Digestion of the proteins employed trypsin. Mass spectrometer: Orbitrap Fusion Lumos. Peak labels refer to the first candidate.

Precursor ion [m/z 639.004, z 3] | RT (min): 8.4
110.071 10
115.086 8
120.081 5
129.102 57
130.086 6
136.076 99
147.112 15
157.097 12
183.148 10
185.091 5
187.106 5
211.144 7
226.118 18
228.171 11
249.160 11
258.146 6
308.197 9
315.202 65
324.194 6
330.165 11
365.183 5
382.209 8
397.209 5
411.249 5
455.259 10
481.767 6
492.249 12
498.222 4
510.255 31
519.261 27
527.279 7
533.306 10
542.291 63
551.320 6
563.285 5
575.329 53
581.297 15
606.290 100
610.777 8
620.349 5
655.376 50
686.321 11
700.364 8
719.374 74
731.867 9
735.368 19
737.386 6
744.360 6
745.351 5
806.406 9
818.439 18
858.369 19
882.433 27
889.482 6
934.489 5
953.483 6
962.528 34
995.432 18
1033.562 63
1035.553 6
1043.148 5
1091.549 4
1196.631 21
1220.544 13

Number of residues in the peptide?
Length: 18 residues.

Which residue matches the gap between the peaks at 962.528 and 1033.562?
Spacing 71.034 -> alanine (A), residue mass 71.037.

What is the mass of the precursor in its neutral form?
The calculation (m/z − 1.00728) × 3 returns 1913.990 Da.

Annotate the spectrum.
y1 +K (147.112) | y3 +PA (315.202) | y5 +GM[+15.9949] (519.261) | y6 +S (606.290) | y7 +L (719.374) | y8 +Y (882.433) | y9 +A (953.483) | y14^2+ (731.867) | y16^3+ +PQ (563.285) | b2 +VK (228.171) | b6^2+ (324.194) | b9 +LSD (962.528) | b9^2+ (481.767) | b10 +A (1033.562) | b11 +Y (1196.631) | y1-18 (129.102) | y1-17 (130.086) | y5-64 (455.259) | y6-64 (542.291) | y7-64 (655.376) | y8-64 (818.439) | y9-64 (889.482) | b2-17 (211.144) | b3-17 (308.197) | b5-17 (533.306) | PQ internal (226.118) | LSG internal (258.146) | PPLSD internal (510.255) | Imm-Y (136.076)

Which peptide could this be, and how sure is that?
VKPQPPLSDAYLSGM[+15.9949]PAK
ID confidence: very high
Alternatives: -